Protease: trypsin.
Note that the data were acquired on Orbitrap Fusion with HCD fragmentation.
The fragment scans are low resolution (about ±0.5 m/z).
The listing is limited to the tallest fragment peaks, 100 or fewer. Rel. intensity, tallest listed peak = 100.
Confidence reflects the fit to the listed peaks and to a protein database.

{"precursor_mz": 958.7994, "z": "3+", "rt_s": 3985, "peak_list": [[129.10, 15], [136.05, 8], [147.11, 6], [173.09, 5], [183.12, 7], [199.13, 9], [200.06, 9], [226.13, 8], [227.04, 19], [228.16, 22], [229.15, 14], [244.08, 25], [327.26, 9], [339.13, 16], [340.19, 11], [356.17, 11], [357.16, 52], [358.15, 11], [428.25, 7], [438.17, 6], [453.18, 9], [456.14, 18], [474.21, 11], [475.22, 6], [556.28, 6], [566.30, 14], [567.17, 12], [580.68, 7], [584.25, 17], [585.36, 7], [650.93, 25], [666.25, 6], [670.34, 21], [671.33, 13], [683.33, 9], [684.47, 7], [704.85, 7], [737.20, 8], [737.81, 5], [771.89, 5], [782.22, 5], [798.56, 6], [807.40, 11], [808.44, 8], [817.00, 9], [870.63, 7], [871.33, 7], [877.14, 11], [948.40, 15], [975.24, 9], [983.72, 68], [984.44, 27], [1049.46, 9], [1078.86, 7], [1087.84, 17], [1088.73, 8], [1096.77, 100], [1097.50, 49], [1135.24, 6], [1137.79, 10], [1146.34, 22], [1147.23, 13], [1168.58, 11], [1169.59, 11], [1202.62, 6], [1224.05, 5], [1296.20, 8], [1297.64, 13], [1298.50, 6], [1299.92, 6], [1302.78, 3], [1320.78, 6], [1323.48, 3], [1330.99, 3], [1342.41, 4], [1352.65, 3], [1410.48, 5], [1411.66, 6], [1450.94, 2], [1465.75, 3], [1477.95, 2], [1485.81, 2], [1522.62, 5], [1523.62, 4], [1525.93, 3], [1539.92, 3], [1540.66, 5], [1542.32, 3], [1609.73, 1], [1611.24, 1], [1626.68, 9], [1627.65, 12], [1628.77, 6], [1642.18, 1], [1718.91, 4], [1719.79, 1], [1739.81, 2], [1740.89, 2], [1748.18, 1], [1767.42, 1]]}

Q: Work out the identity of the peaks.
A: 147.11 y1 +K; 474.21 y4 +AQQ; 670.34 y6 +PV; 807.40 y7 +H; 1168.58 y10 +MDD; 1297.64 y11 +E; 1410.48 y12 +L; 1626.68 y14 +SE; 1739.81 y15 +I; 870.63 y15^2+; 983.72 y17^2+ +PE; 1096.77 y19^2+ +PE; 1146.34 y20^2+ +V; 1323.48 y23^2+ +QVQ; 357.16 b3 +VEQ; 456.14 b4 +V; 584.25 b5 +Q; 683.33 b6 +V; 129.10 y1-H2O; 1522.62 y13-NH3; 339.13 b3-H2O; 438.17 b4-H2O; 566.30 b5-H2O; 666.25 b6-NH3; 428.25 a4; 358.15 b3 13C; 585.36 b5 13C; 1298.50 y11 13C; 1411.66 y12 13C; 1523.62 y13-NH3 13C; 1740.89 y15 13C

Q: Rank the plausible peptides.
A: VEQVQVPEPEISELEMDDHPVAQQK
Certainty: 99%
Other contenders: none in contention

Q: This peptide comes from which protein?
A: Uncharacterized protein LOC735156 isoform X1 (dlgap5.L, A0A8J1LF02), residues 900 to 924.

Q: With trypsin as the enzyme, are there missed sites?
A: None present.

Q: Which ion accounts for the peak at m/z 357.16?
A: Ion b3 is the peak at m/z 357.16: the first 3 residues (VEQ), charge 1+.